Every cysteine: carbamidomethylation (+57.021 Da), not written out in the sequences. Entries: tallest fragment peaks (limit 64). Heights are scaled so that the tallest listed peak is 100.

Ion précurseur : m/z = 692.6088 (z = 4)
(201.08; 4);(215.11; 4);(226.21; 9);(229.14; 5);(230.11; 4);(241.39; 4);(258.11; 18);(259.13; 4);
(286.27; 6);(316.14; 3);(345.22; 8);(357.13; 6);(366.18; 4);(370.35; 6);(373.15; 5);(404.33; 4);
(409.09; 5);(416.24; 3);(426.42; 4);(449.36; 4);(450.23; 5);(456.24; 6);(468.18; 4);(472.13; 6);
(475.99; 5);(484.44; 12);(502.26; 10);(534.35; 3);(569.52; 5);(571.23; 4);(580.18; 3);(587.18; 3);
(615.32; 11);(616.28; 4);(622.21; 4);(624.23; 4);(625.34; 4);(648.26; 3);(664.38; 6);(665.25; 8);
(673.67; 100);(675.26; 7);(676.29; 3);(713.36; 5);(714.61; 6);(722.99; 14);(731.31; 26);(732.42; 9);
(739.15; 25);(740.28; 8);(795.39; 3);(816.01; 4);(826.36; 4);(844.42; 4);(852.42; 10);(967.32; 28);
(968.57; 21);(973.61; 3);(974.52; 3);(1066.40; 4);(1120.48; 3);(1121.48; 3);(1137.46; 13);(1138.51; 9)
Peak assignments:
  673.67 y12²⁺
  967.32 b9
  731.31 y6
  739.15 b7
  722.99 y13²⁺
  1137.46 b11
  484.44 b9²⁺
  852.42 b8
  732.42 y6 M+1
  1138.51 b11 M+1
  740.28 b7 M+1
  345.22 y2
  713.36 y6-H2O
  409.09 b4
  624.23 b6
  844.42 y7
  1066.40 b10
  973.61 y8
  416.24 y3
Likeliest peptide: HGVDTNDIDVAWVPGAFEIPFAAK[+70.0419]K - fairly high, 90%
Chemical formula: C129H191N31O37; Mass error: +1.6 ppm; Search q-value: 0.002; Organism: Bacillus subtilis; Neutral mass: 2766.406 Da

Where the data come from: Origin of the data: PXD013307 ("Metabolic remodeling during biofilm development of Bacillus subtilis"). This sample is of Bacillus subtilis subsp. subtilis NCIB 3610 = ATCC 6051 = DSM 10 origin. Recorded for this sample: strain: NCIB 3610; material: pellicle biofilm cells; time: 28 h. The proteins were cleaved with trypsin. How were the ions fragmented? By HCD. Fragment masses are of low resolution, good to about 0.5 m/z.